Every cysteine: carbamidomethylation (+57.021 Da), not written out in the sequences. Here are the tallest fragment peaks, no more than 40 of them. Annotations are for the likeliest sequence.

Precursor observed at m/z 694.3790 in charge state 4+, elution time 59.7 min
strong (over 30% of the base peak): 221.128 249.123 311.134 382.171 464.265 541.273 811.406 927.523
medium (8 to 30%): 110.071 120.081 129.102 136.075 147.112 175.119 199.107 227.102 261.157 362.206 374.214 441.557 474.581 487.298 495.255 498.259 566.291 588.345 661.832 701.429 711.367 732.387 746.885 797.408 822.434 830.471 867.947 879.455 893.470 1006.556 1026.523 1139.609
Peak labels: y8 (927.523), b16 2+ (811.406), b16 3+ (541.273), y8 2+ (464.265), b17 2+ (867.947), y6 (701.429), b13 2+ (661.832), b13 3+ (441.557), int(PE) (227.102), b15 2+ (746.885), y5 (588.345), immonium H (110.071), b15 3+ (498.259), b14 2+ (711.367), y7 (830.471), b14 3+ (474.581), int(PE-CO) (199.107), y4 (487.298), y3 (374.214), y1 (175.119)
Suggested sequence: HGELLGGHLVGHDVAELLPELTLAQR
Est. probability: 90%
Calculated monoisotopic mass: 2773.4875 Da
Precursor error: -0.2 ppm
Share of listed intensity explained: 57%
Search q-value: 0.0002
Source protein: Dihydrolipoyl dehydrogenase (lpdC, P9WHH9)
Residues: 403-428
Precursor neutral mass: 2773.487 Da
Order not fixed by the main ion series: H1-D13, A24-Q25
Probably mixed in: TFLFFSQEIQK/2 at m/z 694.36, with y1 (147.112), b2 (249.123), b3 (362.206), y6 (732.387), y7 (879.455), y8 (1026.523), y9 (1139.609)

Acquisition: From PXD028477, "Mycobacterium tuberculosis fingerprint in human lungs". Organisms in this study: Homo sapiens and Mycobacterium tuberculosis H37Rv. The sample: material: exhaled breath condensate; extract: total protein, trypsin digest. For digestion, trypsin was used. For these measurements the instrument was Q Exactive HF-X.